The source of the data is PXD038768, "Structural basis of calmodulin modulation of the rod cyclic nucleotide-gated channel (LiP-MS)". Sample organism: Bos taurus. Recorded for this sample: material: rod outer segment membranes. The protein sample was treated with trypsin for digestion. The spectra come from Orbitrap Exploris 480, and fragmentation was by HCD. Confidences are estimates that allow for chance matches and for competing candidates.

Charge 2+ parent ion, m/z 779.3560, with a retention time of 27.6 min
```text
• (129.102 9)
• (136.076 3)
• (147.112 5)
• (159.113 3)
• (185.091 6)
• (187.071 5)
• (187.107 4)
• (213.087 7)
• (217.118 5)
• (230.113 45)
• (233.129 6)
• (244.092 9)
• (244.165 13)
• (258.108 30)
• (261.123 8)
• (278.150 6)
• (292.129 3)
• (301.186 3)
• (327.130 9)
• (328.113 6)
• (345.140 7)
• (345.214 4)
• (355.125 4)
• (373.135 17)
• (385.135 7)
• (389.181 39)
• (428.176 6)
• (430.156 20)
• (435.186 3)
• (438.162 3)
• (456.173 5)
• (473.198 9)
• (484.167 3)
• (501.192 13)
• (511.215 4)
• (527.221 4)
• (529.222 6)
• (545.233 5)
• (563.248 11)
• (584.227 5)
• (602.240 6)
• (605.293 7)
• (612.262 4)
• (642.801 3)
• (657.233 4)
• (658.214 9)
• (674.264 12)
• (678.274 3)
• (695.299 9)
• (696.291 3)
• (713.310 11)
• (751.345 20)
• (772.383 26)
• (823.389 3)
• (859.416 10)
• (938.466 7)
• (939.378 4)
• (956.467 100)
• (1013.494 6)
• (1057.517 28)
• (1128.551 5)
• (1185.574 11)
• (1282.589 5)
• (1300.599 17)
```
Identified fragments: 147.112 y1, 244.165 y2, 345.214 y3, 772.383 y7, 859.416 y8, 956.467 y9, 1057.517 y10, 1128.551 y11, 1185.574 y12, 1300.599 y13, 258.108 b2, 373.135 b3, 430.156 b4, 501.192 b5, 602.240 b6, 129.102 y1-H2O, 1282.589 y13-H2O, 355.125 b3-H2O, 584.227 b6-H2O, 230.113 a2, 345.140 a3, 473.198 a5, 185.091 internal PS, 244.092 internal NE, 428.176 internal PSNE, 529.222 internal PSNET, 612.262 internal PSPSNE
Top hit: [Carbamidomethyl]-AEDGATPSPSNETPK, 45%; or AE[Carbamidomethyl]DGATPSPSNETPK, 20%
Same sequence; the site is what is uncertain.
Observed mass: 1556.697 Da